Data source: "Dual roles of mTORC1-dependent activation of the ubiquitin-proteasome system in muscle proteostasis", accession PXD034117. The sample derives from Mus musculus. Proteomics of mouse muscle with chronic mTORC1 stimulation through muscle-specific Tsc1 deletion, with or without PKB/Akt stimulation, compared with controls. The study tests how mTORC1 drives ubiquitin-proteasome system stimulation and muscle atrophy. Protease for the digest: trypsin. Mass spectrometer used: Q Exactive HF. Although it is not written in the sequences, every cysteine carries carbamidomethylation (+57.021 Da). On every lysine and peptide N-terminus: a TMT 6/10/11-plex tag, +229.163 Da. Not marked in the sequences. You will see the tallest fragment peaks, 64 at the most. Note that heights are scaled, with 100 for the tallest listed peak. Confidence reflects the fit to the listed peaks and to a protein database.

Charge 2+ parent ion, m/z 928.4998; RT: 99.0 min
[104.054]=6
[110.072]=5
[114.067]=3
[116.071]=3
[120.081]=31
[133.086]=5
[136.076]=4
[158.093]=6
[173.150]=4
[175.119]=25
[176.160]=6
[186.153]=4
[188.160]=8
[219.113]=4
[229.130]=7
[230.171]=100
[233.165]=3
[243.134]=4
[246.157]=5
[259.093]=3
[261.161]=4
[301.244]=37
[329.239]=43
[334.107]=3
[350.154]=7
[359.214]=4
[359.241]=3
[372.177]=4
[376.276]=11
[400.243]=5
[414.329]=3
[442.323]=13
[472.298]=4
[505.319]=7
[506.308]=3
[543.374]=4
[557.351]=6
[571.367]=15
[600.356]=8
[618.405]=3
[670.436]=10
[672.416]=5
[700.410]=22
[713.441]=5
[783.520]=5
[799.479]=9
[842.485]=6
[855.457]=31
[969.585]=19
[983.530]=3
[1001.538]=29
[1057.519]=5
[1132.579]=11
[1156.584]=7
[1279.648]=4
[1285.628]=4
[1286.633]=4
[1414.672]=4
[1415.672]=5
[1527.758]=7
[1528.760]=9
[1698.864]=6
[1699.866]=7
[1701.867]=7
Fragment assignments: y1 (175.119); y2 (246.157); y3 (359.241); y4 (506.308); y7 (855.457); y9 (1057.519); y10 (1156.584); y11 (1285.628); y12 (1414.672); y13 (1527.758); b1 (329.239); b2 (442.323); b3 (571.367); b4 (700.410); b5 (799.479); b7 (1001.538); b8 (1132.579); b9 (1279.648); y1-NH3 (158.093); y2-NH3 (229.130); b7-H2O (983.530); a1 (301.244); a2 (414.329); a3 (543.374); a4 (672.416); internal-FA (219.113); internal-FI-CO (233.165); internal-IE (243.134); internal-EE (259.093); internal-FI (261.161); internal-SDM (334.107); internal-MFA (350.154); internal-IEE (372.177); M immonium (104.054); F immonium (120.081); cleaved tag (230.171); y11 isotope (1286.633); y12 isotope (1415.672); y13 isotope (1528.760)
Match: VIEEVSDMFAFIAR - very high
Modified residues: only the fixed ones; Explained intensity: 76%; Protein: Prolyl endopeptidase (Prep, Q9QUR6); Position in protein: 689-702; Taxon: Mus musculus